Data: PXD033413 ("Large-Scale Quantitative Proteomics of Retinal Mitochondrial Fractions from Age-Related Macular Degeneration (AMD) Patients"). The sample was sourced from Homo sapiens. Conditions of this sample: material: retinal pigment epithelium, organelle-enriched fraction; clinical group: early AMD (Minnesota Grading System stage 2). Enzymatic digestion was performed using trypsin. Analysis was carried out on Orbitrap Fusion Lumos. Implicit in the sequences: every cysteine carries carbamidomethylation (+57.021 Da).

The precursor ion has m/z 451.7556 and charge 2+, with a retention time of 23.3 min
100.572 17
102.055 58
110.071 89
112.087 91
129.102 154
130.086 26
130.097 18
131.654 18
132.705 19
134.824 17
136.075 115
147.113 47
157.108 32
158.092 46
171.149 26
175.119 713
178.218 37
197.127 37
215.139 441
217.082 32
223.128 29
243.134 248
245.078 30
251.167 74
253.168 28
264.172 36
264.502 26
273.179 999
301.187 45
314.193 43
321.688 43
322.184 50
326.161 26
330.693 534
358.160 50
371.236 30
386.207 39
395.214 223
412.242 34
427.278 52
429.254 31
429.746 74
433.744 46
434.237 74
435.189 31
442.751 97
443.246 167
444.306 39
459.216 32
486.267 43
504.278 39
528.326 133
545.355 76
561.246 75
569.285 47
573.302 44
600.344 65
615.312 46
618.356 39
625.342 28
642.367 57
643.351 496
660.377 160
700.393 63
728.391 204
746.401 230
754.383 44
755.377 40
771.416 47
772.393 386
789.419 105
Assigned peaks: 102.055 (immonium E), 112.087 (immonium R-NH3), 157.108 (y1-H2O), 158.092 (y1-NH3), 175.119 (y1), 215.139 (a2), 217.082 (internal-DT), 243.134 (b2), 245.078 (internal-ED), 264.172 (y4-H2O^2), 273.179 (y4^2), 314.193 (y2-NH3), 321.688 (y5-H2O^2), 330.693 (y5^2), 358.160 (b3), 386.207 (y6-H2O^2), 395.214 (y6^2), 427.278 (y3-NH3), 442.751 (p-H2O^2), 443.246 (p-NH3^2), 444.306 (y3), 486.267 (internal-DTIR), 528.326 (y4-NH3), 545.355 (y4), 642.367 (y5-H2O), 643.351 (y5-NH3), 660.377 (y5), 700.393 (a6), 728.391 (b6), 771.416 (y6-H2O), 772.393 (y6-NH3), 789.419 (y6)
Assignment: LEDTIRR
Estimated probability: 90%
Runners-up: IEDTLRR, probability 5%
Leucine and isoleucine cannot be told apart here.
Modifications: none
Precursor mass error: -1.6 ppm
Share of listed intensity explained: 75%
Bonds covered: 5 of 6
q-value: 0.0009
Observed mass: 901.497 Da
Order taken from the database: I5-R6